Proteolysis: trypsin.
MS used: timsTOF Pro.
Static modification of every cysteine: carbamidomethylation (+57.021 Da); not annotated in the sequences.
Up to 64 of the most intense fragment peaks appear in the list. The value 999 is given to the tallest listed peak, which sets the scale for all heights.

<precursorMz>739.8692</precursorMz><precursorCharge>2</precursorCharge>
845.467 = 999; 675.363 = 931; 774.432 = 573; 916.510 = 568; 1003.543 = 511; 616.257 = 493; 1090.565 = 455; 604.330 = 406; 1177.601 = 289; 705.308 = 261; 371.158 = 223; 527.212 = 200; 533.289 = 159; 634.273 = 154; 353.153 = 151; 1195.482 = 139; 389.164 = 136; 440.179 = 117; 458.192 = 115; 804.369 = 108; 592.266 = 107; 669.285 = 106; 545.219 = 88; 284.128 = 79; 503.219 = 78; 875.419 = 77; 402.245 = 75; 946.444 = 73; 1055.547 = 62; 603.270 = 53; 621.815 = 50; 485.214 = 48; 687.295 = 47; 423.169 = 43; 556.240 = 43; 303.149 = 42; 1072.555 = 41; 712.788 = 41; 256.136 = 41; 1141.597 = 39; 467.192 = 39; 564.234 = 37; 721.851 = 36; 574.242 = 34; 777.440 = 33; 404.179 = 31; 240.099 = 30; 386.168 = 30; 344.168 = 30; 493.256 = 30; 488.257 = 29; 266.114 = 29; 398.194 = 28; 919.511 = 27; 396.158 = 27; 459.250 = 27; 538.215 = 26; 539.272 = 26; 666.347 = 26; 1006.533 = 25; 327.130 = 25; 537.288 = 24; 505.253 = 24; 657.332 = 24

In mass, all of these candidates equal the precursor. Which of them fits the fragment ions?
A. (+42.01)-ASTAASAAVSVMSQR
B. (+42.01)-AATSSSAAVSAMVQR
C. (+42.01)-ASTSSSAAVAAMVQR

Option C: (+42.01)-ASTSSSAAVAAMVQR.

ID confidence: 0.99
Matched peaks:
| m/z | ion |
|---|---|
| 845.47 | y8 |
| 675.36 | y6 |
| 774.43 | y7 |
| 916.51 | y9 |
| 1003.54 | y10 |
| 616.26 | b7-H2O |
| 1090.57 | y11 |
| 604.33 | y5 |
| 1177.60 | y12 |
| 705.31 | b8 |
| 371.16 | b4-H2O |
| 533.29 | y4 |
| 634.27 | b7 |
| 389.16 | b4 |
| 458.19 | b5-H2O |
| 804.37 | b9 |
| 545.22 | b6-H2O |
| 284.13 | b3-H2O |
| 875.42 | b10 |
| 402.25 | y3 |
| 946.44 | b11 |
| 687.30 | b8-H2O |
| 1072.56 | y11-H2O |